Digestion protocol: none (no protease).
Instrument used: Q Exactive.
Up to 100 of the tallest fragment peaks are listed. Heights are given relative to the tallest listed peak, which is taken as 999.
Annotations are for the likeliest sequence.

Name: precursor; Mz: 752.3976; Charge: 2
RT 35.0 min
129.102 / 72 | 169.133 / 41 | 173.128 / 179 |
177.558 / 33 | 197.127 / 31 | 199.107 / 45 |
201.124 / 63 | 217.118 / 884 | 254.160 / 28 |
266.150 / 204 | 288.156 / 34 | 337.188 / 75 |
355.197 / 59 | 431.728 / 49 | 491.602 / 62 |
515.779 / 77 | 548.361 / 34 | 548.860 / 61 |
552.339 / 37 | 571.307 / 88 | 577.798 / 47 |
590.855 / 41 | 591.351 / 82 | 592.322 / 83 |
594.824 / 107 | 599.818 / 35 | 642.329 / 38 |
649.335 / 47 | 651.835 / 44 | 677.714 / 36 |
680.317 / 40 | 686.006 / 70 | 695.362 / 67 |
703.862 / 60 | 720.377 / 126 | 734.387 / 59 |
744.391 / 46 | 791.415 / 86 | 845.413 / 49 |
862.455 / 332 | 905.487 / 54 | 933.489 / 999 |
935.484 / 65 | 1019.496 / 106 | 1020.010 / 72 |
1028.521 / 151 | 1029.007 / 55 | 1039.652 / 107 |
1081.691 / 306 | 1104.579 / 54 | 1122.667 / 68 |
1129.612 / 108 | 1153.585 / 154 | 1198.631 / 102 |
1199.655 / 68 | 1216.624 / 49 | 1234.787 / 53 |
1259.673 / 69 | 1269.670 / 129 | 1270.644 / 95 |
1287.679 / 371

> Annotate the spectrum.
217.118 y2 +PT; 288.156 y3 +A; 571.307 y6 +PVS; 592.322 b5; 649.335 b6 +G; 720.377 b7 +A; 791.415 b8 +A; 862.455 b9 +A; 431.728 b9++; 933.489 b10 +A; 515.779 b11++ +P; 1129.612 b12 +V; 1216.624 b13 +S; 1287.679 b14 +A; 199.107 y2-H2O; 695.362 y8-H2O; 845.413 b9-NH3; 1198.631 b13-H2O; 599.818 b13-H2O++; 1269.670 b14-H2O; 1270.644 b14-NH3; 169.133 int(PV-CO); 197.127 int(PV); 355.197 int(APVS)

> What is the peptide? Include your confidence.
* NVLQHGAAAAPVSAPT - 0.99

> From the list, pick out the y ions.
y2, y3 and y6.

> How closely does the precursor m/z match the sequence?
Error in ppm: -2.3 (calculated m/z 752.3993).

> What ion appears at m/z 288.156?
The signal at m/z 288.156 corresponds to y3, namely the last 3 residues (APT), charge 1+.

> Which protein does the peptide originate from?
Interleukin-4 receptor subunit alpha (IL4R, P24394), residues 557 to 572.